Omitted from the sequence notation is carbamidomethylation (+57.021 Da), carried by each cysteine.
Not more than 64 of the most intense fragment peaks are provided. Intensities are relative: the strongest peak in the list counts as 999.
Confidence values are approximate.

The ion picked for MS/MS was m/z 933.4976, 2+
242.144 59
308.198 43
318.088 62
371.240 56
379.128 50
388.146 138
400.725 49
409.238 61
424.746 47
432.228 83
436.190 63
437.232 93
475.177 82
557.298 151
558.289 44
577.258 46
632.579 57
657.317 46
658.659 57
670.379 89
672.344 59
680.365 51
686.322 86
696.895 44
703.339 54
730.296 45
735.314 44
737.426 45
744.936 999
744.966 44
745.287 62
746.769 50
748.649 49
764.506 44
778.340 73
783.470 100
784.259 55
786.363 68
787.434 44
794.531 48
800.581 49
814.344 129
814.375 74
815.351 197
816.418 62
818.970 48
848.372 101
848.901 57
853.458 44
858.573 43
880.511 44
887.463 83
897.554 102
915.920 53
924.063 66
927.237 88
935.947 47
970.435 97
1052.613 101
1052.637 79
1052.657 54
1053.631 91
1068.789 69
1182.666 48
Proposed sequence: N(+0.98)DFPPIEGVLLLGEPVR
Probability correct: 95%
Other candidates: none
Molecular formula: C86H136N20O26 | Bonds covered: 8 of 16 | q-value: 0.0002 | Neutral mass: 1864.981 Da | Residues whose order the peaks leave open: N1-F3, P5-E7, G8-V9, G13-E14, P15-R17
Labelled peaks:
371.240 → y3
437.232 → PPIE internal
475.177 → b4
557.298 → y5
670.379 → y6
744.936 → y14^2
783.470 → y7
786.363 → a7
814.375 → b7
970.435 → b9
1052.637 → y10

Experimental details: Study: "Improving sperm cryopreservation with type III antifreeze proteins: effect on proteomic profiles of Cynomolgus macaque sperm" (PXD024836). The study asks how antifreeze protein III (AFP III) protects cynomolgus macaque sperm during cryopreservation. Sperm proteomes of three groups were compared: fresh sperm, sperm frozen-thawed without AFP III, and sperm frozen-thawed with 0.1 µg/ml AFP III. Recorded for this sample: organism: Macaca fascicularis; material: sperm. The digesting enzyme was trypsin. Instrument for these spectra: timsTOF Pro.